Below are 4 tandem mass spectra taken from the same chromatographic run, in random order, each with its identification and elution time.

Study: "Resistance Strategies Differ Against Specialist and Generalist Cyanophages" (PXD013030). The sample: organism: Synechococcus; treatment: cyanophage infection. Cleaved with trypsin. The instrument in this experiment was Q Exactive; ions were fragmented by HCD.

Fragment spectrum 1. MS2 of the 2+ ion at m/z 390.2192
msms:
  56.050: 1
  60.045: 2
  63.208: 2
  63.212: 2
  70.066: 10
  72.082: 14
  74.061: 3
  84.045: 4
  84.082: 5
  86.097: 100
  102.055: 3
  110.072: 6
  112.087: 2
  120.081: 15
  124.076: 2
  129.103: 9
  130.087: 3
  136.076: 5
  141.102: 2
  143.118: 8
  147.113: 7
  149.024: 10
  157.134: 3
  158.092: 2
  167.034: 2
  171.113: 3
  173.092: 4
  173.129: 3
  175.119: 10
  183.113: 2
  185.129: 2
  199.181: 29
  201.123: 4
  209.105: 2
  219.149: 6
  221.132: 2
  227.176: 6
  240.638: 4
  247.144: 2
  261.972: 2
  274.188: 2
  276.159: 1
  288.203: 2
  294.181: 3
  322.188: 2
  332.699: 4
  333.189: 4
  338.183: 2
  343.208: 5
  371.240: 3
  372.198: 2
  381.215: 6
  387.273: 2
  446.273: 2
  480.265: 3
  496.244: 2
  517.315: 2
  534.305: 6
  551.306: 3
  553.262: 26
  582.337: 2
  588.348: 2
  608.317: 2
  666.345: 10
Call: LLGN(deam)SFK, very strong
Assignments: imm. S 60.045 | imm. K-NH3 84.082 | imm. L/I 86.097 | imm. F 120.081 | y1-H2O+ 129.103 | y1-NH3+ 130.087 | internal LG-CO 143.118 | y1+ 147.113 | internal LG 171.113 | a2+ 199.181 | b2+ 227.176 | y2+ 294.181 | y3+ 381.215 | y4+ 496.244 | y5+ 553.262 | y6+ 666.345
Retention time: 101.7 min

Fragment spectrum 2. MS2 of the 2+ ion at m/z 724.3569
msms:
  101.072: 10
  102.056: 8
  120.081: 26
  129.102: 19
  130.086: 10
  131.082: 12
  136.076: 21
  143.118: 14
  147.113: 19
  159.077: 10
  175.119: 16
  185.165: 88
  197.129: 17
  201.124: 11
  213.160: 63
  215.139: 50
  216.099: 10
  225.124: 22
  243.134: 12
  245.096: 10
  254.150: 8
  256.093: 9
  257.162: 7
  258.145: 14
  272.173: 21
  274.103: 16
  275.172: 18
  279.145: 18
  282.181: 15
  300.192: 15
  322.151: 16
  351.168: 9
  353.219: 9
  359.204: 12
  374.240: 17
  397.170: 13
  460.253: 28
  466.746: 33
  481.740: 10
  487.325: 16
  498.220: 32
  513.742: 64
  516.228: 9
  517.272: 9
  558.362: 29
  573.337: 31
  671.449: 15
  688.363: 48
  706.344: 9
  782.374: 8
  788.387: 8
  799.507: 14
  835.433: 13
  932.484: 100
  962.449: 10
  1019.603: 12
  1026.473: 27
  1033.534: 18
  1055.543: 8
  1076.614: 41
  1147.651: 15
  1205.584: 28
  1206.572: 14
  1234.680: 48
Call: ELGDTPFN(deam)ITSPR, very strong
Assignments: a1+ 102.056 | imm. F 120.081 | y1+ 175.119 | a2+ 215.139 | b2-H2O+ 225.124 | b2+ 243.134 | internal GDT-H2O 256.093 | y2+ 272.173 | internal GDT 274.103 | y3+ 359.204 | b4-H2O+ 397.170 | y4+ 460.253 | y8++ 466.746 | b5-H2O+ 498.220 | b5+ 516.228 | y9++ 517.272 | y5+ 573.337 | y6+ 688.363 | y7+ 835.433 | y8+ 932.484 | y9+ 1033.534 | y11+ 1205.584
Retention time: 148.1 min

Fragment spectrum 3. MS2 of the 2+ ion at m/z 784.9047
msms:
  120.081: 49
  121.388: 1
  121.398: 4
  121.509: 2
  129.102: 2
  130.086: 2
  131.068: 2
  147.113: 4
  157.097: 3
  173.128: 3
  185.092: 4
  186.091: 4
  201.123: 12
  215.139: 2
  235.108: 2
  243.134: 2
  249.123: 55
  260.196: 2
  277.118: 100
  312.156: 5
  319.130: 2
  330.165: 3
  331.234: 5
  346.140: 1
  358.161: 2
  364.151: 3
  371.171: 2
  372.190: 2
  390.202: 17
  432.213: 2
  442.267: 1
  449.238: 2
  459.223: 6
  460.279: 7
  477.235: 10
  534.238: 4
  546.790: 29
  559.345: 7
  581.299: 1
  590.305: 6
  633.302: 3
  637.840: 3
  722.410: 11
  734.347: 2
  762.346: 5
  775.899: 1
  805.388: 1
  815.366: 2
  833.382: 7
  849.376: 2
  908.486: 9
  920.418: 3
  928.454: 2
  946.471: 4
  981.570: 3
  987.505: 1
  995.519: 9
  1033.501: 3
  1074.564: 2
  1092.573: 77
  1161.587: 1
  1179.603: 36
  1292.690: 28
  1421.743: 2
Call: FELSPSWYVEALK, very strong
Assignments: imm. F 120.081 | y1-H2O+ 129.102 | y1-NH3+ 130.086 | y1+ 147.113 | internal SP-CO 157.097 | internal LS-CO 173.128 | internal SP 185.092 | internal LS 201.123 | internal EL-CO 215.139 | internal EL 243.134 | a2+ 249.123 | y2+ 260.196 | b2+ 277.118 | internal ELS-H2O 312.156 | internal ELS 330.165 | y3+ 331.234 | internal PSW 371.171 | b3-H2O+ 372.190 | b3+ 390.202 | y4-H2O+ 442.267 | a4+ 449.238 | b4-H2O+ 459.223 | y4+ 460.279 | b4+ 477.235 | internal PSWY 534.238 | y9++ 546.790 | y5+ 559.345 | y10-H2O++ 581.299 | y10++ 590.305 | internal PSWYV 633.302 | y11-H2O++ 637.840 | y6+ 722.410 | internal PSWYVE 762.346 | parent-H2O++ 775.899 | y7+ 908.486 | y8+ 995.519 | y9-H2O+ 1074.564 | y9+ 1092.573 | y10-H2O+ 1161.587 | y10+ 1179.603 | y11+ 1292.690 | y12+ 1421.743
Retention time: 210.6 min

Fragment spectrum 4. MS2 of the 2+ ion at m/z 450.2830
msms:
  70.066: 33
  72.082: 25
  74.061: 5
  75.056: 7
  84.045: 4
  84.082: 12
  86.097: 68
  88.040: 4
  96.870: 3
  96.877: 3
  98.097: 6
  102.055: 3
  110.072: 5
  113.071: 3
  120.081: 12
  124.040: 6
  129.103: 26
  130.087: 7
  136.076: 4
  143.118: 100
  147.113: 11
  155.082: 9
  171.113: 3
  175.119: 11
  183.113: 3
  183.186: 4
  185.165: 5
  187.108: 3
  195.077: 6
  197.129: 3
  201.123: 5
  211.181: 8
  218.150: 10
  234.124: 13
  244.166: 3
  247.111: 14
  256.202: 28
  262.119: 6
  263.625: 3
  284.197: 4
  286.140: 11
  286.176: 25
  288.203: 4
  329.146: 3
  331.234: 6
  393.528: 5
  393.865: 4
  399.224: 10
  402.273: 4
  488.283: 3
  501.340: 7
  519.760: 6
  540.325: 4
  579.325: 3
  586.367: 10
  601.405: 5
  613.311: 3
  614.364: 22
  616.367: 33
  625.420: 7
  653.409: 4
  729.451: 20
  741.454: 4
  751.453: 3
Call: (cam)-ILDVALAK, strong
Assignments: imm. V 72.082 | imm. K-NH3 84.082 | imm. L/I 86.097 | imm. D 88.040 | y1-H2O+ 129.103 | y1-NH3+ 130.087 | a1+ 143.118 | y1+ 147.113 | b1+ 171.113 | y2-NH3+ 201.123 | y2+ 218.150 | a2+ 256.202 | b2+ 284.197 | internal DVA 286.140 | y3+ 331.234 | b3+ 399.224 | y4+ 402.273 | y5+ 501.340 | y6+ 616.367 | y7+ 729.451
Retention time: 127.0 min